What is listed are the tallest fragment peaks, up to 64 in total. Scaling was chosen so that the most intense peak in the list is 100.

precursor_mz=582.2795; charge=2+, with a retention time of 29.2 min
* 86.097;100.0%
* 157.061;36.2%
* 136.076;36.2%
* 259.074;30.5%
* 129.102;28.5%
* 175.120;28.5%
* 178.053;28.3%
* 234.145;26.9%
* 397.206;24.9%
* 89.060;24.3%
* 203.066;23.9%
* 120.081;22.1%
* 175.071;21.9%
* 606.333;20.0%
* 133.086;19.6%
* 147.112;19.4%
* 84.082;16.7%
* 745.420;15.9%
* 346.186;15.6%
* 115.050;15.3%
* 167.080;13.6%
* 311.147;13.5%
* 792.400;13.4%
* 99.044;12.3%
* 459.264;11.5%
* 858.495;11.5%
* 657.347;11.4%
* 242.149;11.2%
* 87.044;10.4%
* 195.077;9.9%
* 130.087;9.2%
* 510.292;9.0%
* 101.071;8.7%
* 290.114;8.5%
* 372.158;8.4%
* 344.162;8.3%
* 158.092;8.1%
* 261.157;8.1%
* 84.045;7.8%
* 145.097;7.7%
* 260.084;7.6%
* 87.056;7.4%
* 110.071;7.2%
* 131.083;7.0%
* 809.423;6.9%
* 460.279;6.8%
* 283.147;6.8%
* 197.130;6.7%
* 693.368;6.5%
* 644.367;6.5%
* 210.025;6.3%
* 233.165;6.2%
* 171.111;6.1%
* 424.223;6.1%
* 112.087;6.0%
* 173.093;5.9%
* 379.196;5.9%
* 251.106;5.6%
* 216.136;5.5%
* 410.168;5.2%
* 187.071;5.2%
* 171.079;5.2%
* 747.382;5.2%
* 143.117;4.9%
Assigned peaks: 84.05 a1 | 86.10 imm L/I | 87.06 imm N | 101.07 imm Q | 112.09 imm R-NH3 | 120.08 imm F | 158.09 y1-NH3 | 175.12 y1 | 195.08 b2-CH4SO | 259.07 b2 | 344.16 a3 | 346.19 y3 | 372.16 b3 | 459.26 y4 | 606.33 y5 | 792.40 y7
Proposed peptide: [Gln->pyro-Glu]-QM[Oxidation]IGEFLGNR
Assignment confidence: firm
Elemental formula: C50H78N14O16S | Theoretical neutral mass: 1162.5441 Da | Precursor error: +0.3 ppm | Bond coverage: 6 of 9 | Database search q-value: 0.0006 | Precursor neutral mass: 1162.544 Da | Order not shown by the fragments: Q1-M2, G4-E5, G8-N9

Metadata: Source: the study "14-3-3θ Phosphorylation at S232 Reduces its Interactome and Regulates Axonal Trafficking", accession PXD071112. The sample is from Mus musculus. Experimental condition: material: cerebral cortex; genotype: 14-3-3θ S232A knock-in; sex: female; time: 3 months of age; extract: anti-14-3-3θ immunoprecipitation. The proteins were cleaved with trypsin. Acquisition: HCD on LTQ Orbitrap Velos.